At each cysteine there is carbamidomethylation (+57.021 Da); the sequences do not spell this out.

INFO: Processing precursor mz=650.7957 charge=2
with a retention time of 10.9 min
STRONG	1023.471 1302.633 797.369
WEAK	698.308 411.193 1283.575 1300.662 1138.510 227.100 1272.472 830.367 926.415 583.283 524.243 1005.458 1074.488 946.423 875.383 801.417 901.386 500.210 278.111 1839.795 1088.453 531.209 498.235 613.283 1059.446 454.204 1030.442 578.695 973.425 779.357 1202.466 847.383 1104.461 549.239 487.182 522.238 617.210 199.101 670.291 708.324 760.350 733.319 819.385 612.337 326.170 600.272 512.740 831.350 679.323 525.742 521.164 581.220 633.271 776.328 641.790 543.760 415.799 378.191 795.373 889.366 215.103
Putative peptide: YNPEVDTAPHSA (prob. 90%)
PTMs: none; Mass error: +2.8 ppm; Intensity explained: 48%; Backbone bonds with an ion: 6 of 11; Precursor neutral mass: 1299.577 Da; Termini: one end was not made by the enzyme; Order not shown by the fragments: Y1-N2, T7-A8, P9-A12
Ions assigned: internal-VD (215.103); internal-PE (227.100); b2 (278.111); internal-PEV (326.170); y4 (411.193); b4-NH3 (487.182); y6 (583.283); internal-PEVDTA (613.283); precursor-H2O++ (641.790); y7 (698.308); y8-H2O (779.357); y8 (797.369); y9 (926.415); y10-H2O (1005.458); y10 (1023.471)

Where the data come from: The sample was digested using trypsin. The instrument in this experiment was timsTOF Pro.